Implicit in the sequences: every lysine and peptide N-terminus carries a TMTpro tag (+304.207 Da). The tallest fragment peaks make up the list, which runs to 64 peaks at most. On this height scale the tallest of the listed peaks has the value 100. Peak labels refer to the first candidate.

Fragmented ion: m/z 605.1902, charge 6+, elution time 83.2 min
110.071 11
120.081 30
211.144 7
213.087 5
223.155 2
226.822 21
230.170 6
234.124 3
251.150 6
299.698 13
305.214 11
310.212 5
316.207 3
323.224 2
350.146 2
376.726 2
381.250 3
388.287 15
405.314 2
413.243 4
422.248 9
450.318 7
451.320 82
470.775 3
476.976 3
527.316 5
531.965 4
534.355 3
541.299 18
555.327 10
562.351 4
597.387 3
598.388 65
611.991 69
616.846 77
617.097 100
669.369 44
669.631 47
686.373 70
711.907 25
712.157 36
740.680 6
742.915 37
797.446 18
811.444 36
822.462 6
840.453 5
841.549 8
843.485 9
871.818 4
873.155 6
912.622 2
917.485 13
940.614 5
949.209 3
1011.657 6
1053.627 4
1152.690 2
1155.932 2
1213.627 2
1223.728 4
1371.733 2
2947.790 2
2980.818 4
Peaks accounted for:
- y(1) +K, 451.320
- y(2) +F, 598.388
- y(2)^2, 299.698
- b(4)^2, 555.327
- b(6) +FD, 1371.733
- b(6)^2, 686.373
- b(7)^2 +L, 742.915
- b(8)^2 +H, 811.444
- b(8)^3, 541.299
- b(10)^2 +PD, 917.485
- b(10)^3, 611.991
- int(PL), 211.144
- int(PD), 213.087
- int(LH-CO), 223.155
- int(LH), 251.150
- int(PLV), 310.212
- int(HPD), 350.146
- int(PLVA), 381.250
- int(TK), 534.355
- int(EK), 562.351
- int(PTKPL), 841.549
- int(PDPTK), 843.485
- int(PTKPLV), 940.614
- H immonium, 110.071
- F immonium, 120.081
- cleaved tag, 305.214
Suggested sequence: NEEKFDLHPDPTKPLVALAFK (probable)
Modifications: only the fixed ones
Formula: C144[13C]28H273N31[15N]8O44
Calculated monoisotopic mass: 3625.1026 Da
Error: -1.4 ppm
Bond coverage: 7 of 20
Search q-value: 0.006
Protein: Elongation factor G 2 (fusA2, Q6MP77)
Protein positions: 297-317
Species: Bdellovibrio bacteriovorus
Observed mass: 3625.098 Da

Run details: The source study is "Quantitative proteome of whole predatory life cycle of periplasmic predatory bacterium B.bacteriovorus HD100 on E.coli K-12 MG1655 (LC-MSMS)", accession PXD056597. The sample under study is from Bdellovibrio bacteriovorus HD100. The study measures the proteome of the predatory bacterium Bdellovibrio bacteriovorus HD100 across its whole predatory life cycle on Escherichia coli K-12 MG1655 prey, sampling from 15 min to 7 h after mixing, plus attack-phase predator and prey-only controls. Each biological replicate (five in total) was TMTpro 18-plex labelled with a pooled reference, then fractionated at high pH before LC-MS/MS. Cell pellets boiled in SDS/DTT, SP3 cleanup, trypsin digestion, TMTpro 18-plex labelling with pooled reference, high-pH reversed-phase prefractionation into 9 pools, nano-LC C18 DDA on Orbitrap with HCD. Sample details: strain: HD100 and K-12 MG1655; material: cell pellet; genotype: wild type; medium: Ca/HEPES buffer. The sample was digested using trypsin. Instrument | Orbitrap Fusion Lumos.